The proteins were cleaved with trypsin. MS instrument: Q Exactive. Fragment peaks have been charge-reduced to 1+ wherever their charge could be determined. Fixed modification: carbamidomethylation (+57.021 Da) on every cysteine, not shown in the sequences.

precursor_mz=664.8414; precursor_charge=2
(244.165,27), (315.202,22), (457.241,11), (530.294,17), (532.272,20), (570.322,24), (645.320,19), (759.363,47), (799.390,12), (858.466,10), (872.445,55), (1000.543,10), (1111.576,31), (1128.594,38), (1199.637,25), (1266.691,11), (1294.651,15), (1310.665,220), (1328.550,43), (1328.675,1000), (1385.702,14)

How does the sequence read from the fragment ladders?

Given a precursor m/z of 664.8414 and a charge of 2+, the neutral mass equals 1327.668 Da.

From the C-terminus, the y series, with water plus one proton (19.018) as its origin:
y2 244.165: +225.147 = a gap that fits K + P (order open)
y3 315.202: +71.037 = A
y5 530.294: +215.092 = a gap that fits N + T, or Q + S (order open)
y6 645.320: +115.026 = D
y7 759.363: +114.043 = N
y8 872.445: +113.082 = L/I
y9 1000.543: +128.098 = K
y10 1128.594: +128.051 = Q
y11 1199.637: +71.043 = A
The gap from the last y ion to the whole peptide (MH+) is 129.04, which corresponds to E

In the b series, reading runs from the N-terminus and begins at a proton (1.007):
b? 457.241: +456.234 = a stretch of undetermined residues
b? 570.322: +113.081 = L/I
b? 799.390: +229.068 = a gap that fits D + N (order open)

So far the sequence reads EAQKLND[215.092]A[225.147], with masses in place of the unread parts. Any L could be I.

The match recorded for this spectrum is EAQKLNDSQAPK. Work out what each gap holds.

215.092: SQ, 215.091 by calculation
225.147: PK, 225.148 by calculation
The whole peptide comes to 1327.673 Da, against 1327.668 measured.

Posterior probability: 99%
Fragment matches:
prec+: 1328.675
y(8)+: 872.445
y(7)+: 759.363
y(10)+: 1128.594
y(10)-NH3+: 1111.576
y(2)+: 244.165
y(11)+: 1199.637
b(5)+: 570.322
y(3)+: 315.202
y(6)+: 645.320
y(5)+: 530.294
b(7)+: 799.390
b(4)+: 457.241
y(9)+: 1000.543